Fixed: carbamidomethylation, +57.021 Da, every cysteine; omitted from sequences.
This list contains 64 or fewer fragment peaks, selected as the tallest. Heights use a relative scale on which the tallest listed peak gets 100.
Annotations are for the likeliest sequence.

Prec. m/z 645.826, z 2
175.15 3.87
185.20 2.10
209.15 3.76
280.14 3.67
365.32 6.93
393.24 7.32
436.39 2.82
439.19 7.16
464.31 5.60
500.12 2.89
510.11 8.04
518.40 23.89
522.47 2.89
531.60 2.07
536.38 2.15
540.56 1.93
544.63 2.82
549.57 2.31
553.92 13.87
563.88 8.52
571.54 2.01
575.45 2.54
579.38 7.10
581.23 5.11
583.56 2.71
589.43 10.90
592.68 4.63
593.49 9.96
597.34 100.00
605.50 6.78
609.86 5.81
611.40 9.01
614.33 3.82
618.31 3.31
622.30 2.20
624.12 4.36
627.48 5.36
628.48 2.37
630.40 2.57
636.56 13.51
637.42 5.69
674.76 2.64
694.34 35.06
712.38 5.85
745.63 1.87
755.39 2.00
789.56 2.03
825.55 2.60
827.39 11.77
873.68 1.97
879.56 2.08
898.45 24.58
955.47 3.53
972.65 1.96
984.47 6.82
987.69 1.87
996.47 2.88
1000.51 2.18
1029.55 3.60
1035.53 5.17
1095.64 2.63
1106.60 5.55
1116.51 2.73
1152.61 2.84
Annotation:
175.15	y1
597.34	y5
712.38	y6
827.39	y7
898.45	y8
1035.53	y9
518.40	y9²⁺
1106.60	y10
553.92	y10²⁺
589.43	y11²⁺
185.20	b2
393.24	b4
464.31	b5
694.34	b7
1116.51	b11
365.32	a4
436.39	a5
636.56	p-H2O²⁺
Rank 1: IAAHADDPPVER [0.99]
Calculated monoisotopic mass: 1289.6364 Da | Intensity explained: 61% | Backbone bonds with an ion: 8 of 11 | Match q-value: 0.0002

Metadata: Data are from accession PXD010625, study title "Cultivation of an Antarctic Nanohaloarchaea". Recorded for this sample: run type: fraction series; organism: Candidatus Nanohaloarchaeum antarcticus with Halorubrum lacusprofundi (enrichment co-culture); material: cells (whole cell protein extract); extract: SDS-PAGE gel slice, in-gel trypsin digest; fraction: gel slice below 52 kDa. Proteins were cut into peptides with trypsin. MS instrument: Orbitrap Fusion Lumos. The fragment scans are low resolution (about ±0.5 m/z).